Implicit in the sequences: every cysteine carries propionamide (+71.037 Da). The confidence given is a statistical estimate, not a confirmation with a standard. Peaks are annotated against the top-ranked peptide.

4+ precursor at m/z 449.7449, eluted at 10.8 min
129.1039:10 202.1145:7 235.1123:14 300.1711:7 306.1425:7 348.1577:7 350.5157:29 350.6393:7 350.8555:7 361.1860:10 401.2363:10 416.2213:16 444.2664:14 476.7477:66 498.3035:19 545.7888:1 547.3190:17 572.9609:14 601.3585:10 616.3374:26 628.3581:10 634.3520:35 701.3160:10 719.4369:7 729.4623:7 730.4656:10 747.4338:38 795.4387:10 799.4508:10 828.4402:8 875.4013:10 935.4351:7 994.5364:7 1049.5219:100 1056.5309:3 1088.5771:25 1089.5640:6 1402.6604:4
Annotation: 350.5157 y9^3 | 361.1860 y3 | 476.7477 y8^2 | 616.3374 b6-18 | 634.3520 b6 | 747.4338 b7 | 935.4351 y8-17 | 1049.5219 y9
Proposed peptide: SIKGFTLPPHNSRGER [0.90]
Modified residues: none
Calculated mass: 1794.9489 Da
Precursor mass error: +0.9 ppm
Share of listed intensity explained: 51%
Cleavages seen: 4 of 15
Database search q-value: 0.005
Observed mass: 1794.950 Da
Order taken from the database: S1-T6, P9-R13, G14-R16

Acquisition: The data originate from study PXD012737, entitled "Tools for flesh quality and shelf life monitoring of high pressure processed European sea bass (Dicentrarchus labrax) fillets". This one is from Dicentrarchus labrax. Myofibrillar (Tris/DTT/SDS) or sarcoplasmic (Tris) muscle extracts, acrylamide alkylation, short-GeLC in-gel trypsin digestion, C18 cleanup; nanoLC ChromXP C18 45 min gradient, TripleTOF 5600, IDA library of pooled mixture then SWATH per pool. The sample: run type: pooled QC. The protease here was trypsin. Run on TripleTOF 5600.